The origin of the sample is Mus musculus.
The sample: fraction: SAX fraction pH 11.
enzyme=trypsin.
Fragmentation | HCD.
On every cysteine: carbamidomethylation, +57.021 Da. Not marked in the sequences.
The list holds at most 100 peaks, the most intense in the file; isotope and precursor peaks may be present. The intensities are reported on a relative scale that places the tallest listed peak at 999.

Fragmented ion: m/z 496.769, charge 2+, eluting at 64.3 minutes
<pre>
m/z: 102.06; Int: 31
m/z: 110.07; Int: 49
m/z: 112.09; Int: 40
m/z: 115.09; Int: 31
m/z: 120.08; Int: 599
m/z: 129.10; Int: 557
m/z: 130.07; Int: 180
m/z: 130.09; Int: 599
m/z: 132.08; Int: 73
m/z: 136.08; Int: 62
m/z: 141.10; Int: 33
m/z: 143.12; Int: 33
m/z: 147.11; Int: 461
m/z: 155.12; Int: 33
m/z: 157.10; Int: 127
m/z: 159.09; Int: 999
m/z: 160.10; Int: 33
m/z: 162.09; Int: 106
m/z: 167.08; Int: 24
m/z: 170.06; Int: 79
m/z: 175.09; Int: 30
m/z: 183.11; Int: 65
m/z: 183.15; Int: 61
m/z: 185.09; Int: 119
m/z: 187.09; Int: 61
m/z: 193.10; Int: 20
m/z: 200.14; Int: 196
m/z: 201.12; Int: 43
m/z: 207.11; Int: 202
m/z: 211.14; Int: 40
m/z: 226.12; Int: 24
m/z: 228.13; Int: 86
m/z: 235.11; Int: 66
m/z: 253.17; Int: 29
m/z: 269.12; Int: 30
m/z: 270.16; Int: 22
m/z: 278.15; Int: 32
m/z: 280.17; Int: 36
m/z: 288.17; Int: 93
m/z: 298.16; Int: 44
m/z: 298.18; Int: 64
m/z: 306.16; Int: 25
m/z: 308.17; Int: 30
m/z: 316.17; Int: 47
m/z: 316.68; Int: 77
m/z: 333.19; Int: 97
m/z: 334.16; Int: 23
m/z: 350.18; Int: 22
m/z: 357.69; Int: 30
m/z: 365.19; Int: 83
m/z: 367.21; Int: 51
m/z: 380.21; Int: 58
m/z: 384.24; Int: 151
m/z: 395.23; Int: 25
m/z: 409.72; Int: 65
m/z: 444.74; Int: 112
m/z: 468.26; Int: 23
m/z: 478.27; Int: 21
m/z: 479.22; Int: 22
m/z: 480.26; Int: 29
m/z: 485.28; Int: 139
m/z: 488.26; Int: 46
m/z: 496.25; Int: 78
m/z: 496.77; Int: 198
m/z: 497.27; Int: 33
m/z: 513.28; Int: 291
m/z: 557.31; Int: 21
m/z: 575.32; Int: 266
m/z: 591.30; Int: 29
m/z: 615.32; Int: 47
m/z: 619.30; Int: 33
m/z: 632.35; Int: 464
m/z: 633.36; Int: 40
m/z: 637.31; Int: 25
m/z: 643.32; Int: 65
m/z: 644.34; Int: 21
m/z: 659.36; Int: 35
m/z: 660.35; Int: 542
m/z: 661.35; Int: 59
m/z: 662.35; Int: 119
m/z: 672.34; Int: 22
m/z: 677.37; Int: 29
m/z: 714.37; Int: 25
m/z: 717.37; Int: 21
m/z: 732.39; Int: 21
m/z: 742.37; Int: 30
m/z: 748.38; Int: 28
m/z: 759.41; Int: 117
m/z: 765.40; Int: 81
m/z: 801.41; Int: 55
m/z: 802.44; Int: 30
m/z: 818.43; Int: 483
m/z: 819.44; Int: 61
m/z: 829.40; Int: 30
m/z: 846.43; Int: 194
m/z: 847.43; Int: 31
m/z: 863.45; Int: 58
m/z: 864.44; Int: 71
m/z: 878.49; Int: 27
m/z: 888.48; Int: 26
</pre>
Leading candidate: NLREFWK (prob. 0.99)
Elemental formula: C47H69N13O11
Theoretical neutral mass: 991.5240 Da
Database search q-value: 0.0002
Protein: Isovaleryl-CoA dehydrogenase, mitochondrial (Ivd, Q9JHI5)
Neutral mass: 991.523 Da
Residues whose order the peaks leave open: none
Labelled peaks:
  159.09 imm W
  130.09 y1-NH3
  120.08 imm F
  129.10 y1-H2O
  660.35 b5
  818.43 a6
  632.35 a5
  147.11 y1
  513.28 b4
  496.77 precursor^2
  200.14 a2
  846.43 b6
  384.24 b3
  485.28 a4
  333.19 y2
  228.13 b2
  765.40 y5
  643.32 b5-NH3
  819.44 a6 isotope
  661.35 b5 isotope
  367.21 b3-NH3
  316.17 y2-NH3
  488.26 precursor-NH3^2
  112.09 imm R-NH3
  633.36 a5 isotope
  160.10 imm W isotope
  497.27 precursor^2 isotope
  619.30 internal-REFW
  847.43 b6 isotope
  102.06 imm E
  829.40 b6-NH3
  480.26 y3
  591.30 y4-H2O
  748.38 y5-NH3
  878.49 y6
  306.16 internal-FW-CO
  334.16 internal-FW
Apparently also in the isolation window: FSPSPLSMK, 2+, precursor 497.26. Ions: b2 235.11, y2 278.15, y3 365.19, y4 478.27, y5 575.32, y6 662.35, y7 759.41